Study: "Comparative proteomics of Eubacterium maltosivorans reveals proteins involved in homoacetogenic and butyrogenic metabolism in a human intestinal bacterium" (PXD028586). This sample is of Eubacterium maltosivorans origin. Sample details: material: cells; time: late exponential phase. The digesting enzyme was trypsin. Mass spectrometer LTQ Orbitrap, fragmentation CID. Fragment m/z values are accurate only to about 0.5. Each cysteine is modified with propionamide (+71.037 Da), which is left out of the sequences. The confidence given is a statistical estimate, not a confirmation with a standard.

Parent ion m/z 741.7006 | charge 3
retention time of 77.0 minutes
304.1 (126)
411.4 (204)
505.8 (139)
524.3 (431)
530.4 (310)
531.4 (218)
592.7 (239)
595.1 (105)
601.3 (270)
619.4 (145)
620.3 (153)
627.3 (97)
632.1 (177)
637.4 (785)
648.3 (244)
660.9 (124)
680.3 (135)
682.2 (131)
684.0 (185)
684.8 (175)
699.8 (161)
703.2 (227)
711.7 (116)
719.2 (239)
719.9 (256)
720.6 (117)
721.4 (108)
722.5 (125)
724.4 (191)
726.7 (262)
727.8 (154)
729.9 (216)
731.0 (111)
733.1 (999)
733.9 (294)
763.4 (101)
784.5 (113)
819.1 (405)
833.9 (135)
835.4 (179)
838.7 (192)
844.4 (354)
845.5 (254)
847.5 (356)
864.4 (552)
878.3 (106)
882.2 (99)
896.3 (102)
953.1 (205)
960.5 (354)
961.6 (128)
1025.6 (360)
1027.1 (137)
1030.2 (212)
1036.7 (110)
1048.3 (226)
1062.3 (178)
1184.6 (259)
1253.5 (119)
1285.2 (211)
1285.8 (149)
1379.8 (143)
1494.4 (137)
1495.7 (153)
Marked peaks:
m/z 304.1: y2 or b2
m/z 530.4: y4
m/z 601.3: y5
m/z 620.3: a6
m/z 648.3: b6
m/z 703.2: y12²⁺
m/z 719.2: b7
m/z 838.7: b16-H2O²⁺
m/z 844.4: y7
m/z 847.5: b16²⁺
m/z 896.3: b17²⁺
m/z 960.5: y18²⁺ or b18²⁺
m/z 1036.7: b10
m/z 1379.8: b13
Possible identities:
  RFGTGEAVAFDN[+0.9840]IDKAPEER | 0.60
  RFGTGEAVAFDNIDKAPEER at M+1 | 0.10
Measured neutral mass: 2222.080 Da